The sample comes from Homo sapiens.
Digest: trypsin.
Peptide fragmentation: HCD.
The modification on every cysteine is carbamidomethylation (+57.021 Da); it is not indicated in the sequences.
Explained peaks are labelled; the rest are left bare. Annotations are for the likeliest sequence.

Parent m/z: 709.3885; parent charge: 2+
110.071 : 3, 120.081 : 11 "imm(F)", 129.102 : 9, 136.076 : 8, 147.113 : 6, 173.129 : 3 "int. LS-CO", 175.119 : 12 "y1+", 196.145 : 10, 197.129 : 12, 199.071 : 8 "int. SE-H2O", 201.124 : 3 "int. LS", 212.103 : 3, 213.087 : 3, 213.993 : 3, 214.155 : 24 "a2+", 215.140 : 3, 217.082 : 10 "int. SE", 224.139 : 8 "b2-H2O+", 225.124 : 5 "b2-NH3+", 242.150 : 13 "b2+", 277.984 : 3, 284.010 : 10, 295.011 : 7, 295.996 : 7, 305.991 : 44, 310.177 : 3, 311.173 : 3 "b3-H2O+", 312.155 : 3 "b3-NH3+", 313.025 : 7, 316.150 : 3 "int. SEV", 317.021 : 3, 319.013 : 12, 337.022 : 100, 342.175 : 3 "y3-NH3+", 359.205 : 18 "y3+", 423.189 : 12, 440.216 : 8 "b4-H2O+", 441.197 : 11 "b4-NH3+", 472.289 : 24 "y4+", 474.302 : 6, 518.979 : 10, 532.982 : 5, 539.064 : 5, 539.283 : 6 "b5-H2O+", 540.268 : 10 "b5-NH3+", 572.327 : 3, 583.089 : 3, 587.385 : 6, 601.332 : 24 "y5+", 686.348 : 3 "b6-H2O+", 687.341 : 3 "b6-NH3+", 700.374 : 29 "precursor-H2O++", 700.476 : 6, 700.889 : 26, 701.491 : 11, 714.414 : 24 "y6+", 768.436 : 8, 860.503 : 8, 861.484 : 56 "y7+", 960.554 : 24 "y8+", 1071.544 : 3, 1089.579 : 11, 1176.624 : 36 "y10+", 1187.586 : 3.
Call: QLSEVFIQ(deam)LPSR
How sure: 99%
Mods: deamidation on Q8
Formula: C64H104N16O20
Monoisotopic mass: 1416.7613 Da